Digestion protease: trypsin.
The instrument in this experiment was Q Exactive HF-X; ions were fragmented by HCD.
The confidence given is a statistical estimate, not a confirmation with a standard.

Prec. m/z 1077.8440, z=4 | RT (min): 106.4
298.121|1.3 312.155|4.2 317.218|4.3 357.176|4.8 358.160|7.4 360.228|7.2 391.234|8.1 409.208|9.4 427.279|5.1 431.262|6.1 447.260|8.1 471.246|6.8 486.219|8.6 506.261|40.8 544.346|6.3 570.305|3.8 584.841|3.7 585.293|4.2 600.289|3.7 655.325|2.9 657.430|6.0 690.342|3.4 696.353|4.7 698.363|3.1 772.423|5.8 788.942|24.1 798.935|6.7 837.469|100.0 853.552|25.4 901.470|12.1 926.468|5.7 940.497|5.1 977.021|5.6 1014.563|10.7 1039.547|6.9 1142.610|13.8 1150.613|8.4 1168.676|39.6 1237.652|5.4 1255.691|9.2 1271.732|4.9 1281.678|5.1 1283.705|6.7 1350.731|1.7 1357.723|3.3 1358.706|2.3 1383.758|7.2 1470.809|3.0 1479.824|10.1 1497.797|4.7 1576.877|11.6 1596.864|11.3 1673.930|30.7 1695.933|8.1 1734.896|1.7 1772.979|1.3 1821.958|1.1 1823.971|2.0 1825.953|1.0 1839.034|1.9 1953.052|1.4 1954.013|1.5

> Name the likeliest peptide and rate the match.
VFLSPDLELQLQNVVQELDLEIVPPPVDPSMPVILNIGK
Chance of being right: 0.99

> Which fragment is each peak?
317.218 is y3; 431.262 is y4; 544.346 is y5; 657.430 is y6; 853.552 is y8; 427.279 is y8^2+; 1168.676 is y11; 584.841 is y11^2+; 1283.705 is y12; 1479.824 is y14; 1576.877 is y15; 788.942 is y15^2+; 1673.930 is y16; 837.469 is y16^2+; 360.228 is b3; 447.260 is b4; 772.423 is b7; 901.470 is b8; 1142.610 is b10; 1255.691 is b11; 1383.758 is b12; 1497.797 is b13; 1596.864 is b14; 1695.933 is b15; 312.155 is internal-PVD; 357.176 is internal-VQE; 358.160 is internal-DLE; 391.234 is internal-VPPP; 409.208 is internal-PPVD; 471.246 is internal-DLEL; 486.219 is internal-QELD; 506.261 is internal-PPPVD; 696.353 is internal-PDLELQ

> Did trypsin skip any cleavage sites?
There are none.

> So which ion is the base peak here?
It is y16^2+ at m/z 837.469: the last 16 residues (PPPVDPSMPVILNIGK), charge 2+.